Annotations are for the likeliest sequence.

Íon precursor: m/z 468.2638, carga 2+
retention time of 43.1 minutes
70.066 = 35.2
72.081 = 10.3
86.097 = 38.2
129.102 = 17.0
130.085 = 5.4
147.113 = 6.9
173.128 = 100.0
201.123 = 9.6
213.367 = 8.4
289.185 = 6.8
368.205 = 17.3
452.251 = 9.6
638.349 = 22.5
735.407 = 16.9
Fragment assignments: y1 147.113; y3 289.185; y4 452.251; y6 638.349; y7 735.407; y7++ 368.205; b2 201.123; y1-H2O 129.102; y1-NH3 130.085; a2 173.128; imm(P) 70.066; imm(V) 72.081; imm(L/I) 86.097
Sequence: SLPSVYAAK
Estimated probability: 99%
Close rivals: none in contention
Modified residues: none; Elemental formula: C43H70N10O13; Precursor error: +0.7 ppm; Intensity explained: 97%; Backbone bonds with an ion: 5 of 8; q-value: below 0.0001; Order taken from the database: S1-L2, S4-V5

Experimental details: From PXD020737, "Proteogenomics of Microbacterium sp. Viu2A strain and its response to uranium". Origin (species): Microbacterium sp. Recorded for this sample: strain: Viu2A. The enzyme used for digestion was trypsin. Source instrument: Q Exactive HF.